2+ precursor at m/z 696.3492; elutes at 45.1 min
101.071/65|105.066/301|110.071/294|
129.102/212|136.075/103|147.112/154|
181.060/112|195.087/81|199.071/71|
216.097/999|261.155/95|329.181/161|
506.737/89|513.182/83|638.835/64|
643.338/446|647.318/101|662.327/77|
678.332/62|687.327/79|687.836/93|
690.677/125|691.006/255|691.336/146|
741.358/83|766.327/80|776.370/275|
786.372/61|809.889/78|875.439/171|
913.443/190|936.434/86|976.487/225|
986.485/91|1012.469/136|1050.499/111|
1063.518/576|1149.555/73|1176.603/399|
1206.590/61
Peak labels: 147.112 is y1 | 261.155 is y2 | 662.327 is y5 | 776.370 is y6 | 875.439 is y7 | 976.487 is y8 | 1063.518 is y9 | 1176.603 is y10 | 216.097 is b2 | 329.181 is b3 | 129.102 is y1-H2O | 199.071 is b2-NH3 | 687.836 is prec-NH3++ | 101.071 is immonium Q
Peptide call: SQLSTVNC[Carbamidomethyl]QLNK - very high, 99%
Calculated mass: 1390.6875 Da | Error: -2.6 ppm | Matched intensity: 51% | Backbone bonds with an ion: 8 of 11 | Neutral mass: 1390.684 Da
Likely co-fragmented peptide: HGASC[Carbamidomethyl]PVGLGVSC[Carbamidomethyl]SADRNIK (3+, m/z 695.67): 195.087 is b2 | 766.327 is b8 | 936.434 is b10 | 1050.499 is y9 | 1206.590 is y11

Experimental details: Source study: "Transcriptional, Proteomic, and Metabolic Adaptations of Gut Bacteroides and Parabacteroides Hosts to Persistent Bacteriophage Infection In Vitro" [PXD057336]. Digestion was done with trypsin. Instrument and fragmentation method: Orbitrap Exploris 480, HCD.